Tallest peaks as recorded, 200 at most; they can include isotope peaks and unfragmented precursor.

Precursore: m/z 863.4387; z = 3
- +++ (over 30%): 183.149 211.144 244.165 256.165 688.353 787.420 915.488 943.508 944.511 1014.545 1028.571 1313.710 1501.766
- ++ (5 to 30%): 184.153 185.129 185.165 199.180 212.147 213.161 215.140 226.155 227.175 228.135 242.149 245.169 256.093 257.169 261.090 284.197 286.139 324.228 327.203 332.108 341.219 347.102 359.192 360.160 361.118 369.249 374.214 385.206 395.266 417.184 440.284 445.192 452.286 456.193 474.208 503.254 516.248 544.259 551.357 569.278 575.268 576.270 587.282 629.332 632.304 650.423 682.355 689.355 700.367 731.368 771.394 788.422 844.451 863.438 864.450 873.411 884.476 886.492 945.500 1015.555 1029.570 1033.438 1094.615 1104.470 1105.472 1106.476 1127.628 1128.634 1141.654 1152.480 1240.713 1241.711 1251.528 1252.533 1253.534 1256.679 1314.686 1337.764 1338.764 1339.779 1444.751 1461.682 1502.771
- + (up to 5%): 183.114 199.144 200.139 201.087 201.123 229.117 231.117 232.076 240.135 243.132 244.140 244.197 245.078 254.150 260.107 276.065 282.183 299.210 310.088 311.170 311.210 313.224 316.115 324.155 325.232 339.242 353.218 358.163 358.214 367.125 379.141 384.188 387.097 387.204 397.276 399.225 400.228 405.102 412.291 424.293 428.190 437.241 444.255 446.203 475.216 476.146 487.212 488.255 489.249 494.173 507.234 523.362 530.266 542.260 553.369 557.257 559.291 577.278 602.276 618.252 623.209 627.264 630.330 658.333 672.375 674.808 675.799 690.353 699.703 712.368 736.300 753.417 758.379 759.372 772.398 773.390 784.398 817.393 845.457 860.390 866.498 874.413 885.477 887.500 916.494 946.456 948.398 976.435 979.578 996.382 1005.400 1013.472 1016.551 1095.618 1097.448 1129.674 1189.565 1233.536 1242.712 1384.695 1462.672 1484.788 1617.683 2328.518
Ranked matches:
  GVVMELEDC[Carbamidomethyl]AFPLLAGVVITDDPK 99%
Calculated monoisotopic mass: 2587.2914 Da
Error: +1.1 ppm
Share of listed intensity explained: 48%
Protein: Malate dehydrogenase (mdh, Q1LKG0)
Neutral mass: 2587.294 Da
Order not shown by the fragments: G1-V3, T20-D21, P23-K24
Ion assignments: y(2) +PK 244.165 | y(3) +D 359.192 | y(5) +TD 575.268 | y(6) +I 688.353 | y(7) +V 787.420 | y(8) +V 886.492 | y(9) +G 943.508 | y(10) +A 1014.545 | y(11) +L 1127.628 | y(12) +L 1240.713 | y(13) +P 1337.764 | b(3) +GVV 256.165 | b(4) +M 387.204 | b(5) +E 516.248 | b(6) +L 629.332 | b(7) +E 758.379 | b(8) +D 873.411 | b(9) +C[Carbamidomethyl] 1033.438 | b(10) +A 1104.470 | b(11) +F 1251.528 | b(13) +PL 1461.682 | y(2)-H2O 226.155 | y(5)-H2O 557.257 | y(7)-H2O 2+ 385.206 | b(11)-H2O 1233.536 | a(5) 488.255 | p 3+ 863.438 | int(AGV) 228.135 | int(LAG) 242.149 | int(PLL) 324.228 | int(AGVV) 327.203 | int(TDD) 332.108 | int(LAGV) 341.219 | int(DC[Carbamidomethyl]A) 347.102 | int(LED) 358.163 | int(FPL) 358.214 | int(VME) 360.160 | int(GVVI) 369.249 | int(C[Carbamidomethyl]AF) 379.141 | int(PLLA) 395.266 | int(ITDD) 445.192 | int(PLLAG) 452.286 | int(EDC[Carbamidomethyl]A) 476.146 | int(DC[Carbamidomethyl]AF) 494.173 | int(PLLAGV) 551.357 | y(2) iso1 245.169 | b(3) iso1 257.169 | int(PLL) iso1 325.232 | y(5) iso1 576.270 | y(5) iso2 577.278 | b(6) iso1 630.330 | y(6) iso1 689.355 | y(6) iso2 690.353 | y(7) iso1 788.422 | b(8) iso1 874.413 | y(8) iso1 887.500 | y(9) iso1 944.511 | y(10) iso1 1015.555 | y(10) iso2 1016.551 | b(10) iso1 1105.472 | b(10) iso2 1106.476 | y(11) iso1 1128.634 | y(12) iso1 1241.711 | y(12) iso2 1242.712 | b(11) iso1 1252.533 | b(11) iso2 1253.534 | y(13) iso1 1338.764 | y(13) iso2 1339.779

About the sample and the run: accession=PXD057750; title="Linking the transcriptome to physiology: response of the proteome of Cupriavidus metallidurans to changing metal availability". The biological source of the sample is Cupriavidus metallidurans CH34. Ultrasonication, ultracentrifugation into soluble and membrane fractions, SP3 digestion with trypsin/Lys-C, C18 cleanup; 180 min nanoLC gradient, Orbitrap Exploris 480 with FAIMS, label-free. Experimental condition: medium: Tris-buffered mineral salt medium with sodium gluconate. Protease used: trypsin. Spectra from Orbitrap Exploris 480, fragmentation method HCD.